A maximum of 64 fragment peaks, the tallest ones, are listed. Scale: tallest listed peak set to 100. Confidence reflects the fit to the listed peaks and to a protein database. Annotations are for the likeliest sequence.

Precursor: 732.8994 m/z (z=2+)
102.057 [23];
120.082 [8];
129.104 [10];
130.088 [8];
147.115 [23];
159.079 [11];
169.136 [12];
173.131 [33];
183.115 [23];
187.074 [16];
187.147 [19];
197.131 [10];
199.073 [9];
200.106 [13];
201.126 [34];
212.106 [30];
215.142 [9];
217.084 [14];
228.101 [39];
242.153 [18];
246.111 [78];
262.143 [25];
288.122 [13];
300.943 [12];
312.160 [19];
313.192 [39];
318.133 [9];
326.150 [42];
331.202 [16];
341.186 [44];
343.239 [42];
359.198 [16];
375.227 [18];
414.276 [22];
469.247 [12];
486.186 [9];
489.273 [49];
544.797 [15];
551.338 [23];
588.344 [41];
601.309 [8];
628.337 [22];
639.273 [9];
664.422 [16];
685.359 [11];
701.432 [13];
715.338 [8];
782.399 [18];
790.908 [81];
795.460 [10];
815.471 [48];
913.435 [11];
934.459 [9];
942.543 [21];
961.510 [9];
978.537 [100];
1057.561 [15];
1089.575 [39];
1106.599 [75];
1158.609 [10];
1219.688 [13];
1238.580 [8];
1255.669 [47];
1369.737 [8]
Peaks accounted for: {"y8": 978.537, "b3": 246.111, "y9": 1106.599, "y4": 489.273, "y7": 815.471, "b4-H2O": 341.186, "y5": 588.344, "y9-NH3": 1089.575, "b3-H2O": 228.101, "y2": 262.143, "y1": 147.115, "internal-TI-CO": 187.147, "internal-IQ": 242.153, "y3": 375.227, "b4": 359.198, "a4": 331.202, "y9-H2O++": 544.797, "y6": 701.432, "y10": 1219.688, "b5-H2O": 469.247, "internal-GT": 159.079, "y1-H2O": 129.104, "internal-TI-H2O": 197.131, "y8-NH3": 961.510, "internal-TI": 215.142, "y1-NH3": 130.088}
Proposed peptide: SGTIQYNIVNLDK 0.99
Modifications: none
Elemental formula: C64H105N17O22
Theoretical neutral mass: 1463.7620 Da
Intensity explained: 50%
Backbone bonds with an ion: 10 of 12
Stretches of unproven order: S1-T3

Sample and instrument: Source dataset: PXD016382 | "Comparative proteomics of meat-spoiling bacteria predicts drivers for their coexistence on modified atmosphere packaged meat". Conditions of this sample: material: bacterial cells; medium: meat simulation medium; time: exponential growth phase. Protease used: trypsin. MS/MS on Q Exactive HF-X, fragmentation by HCD.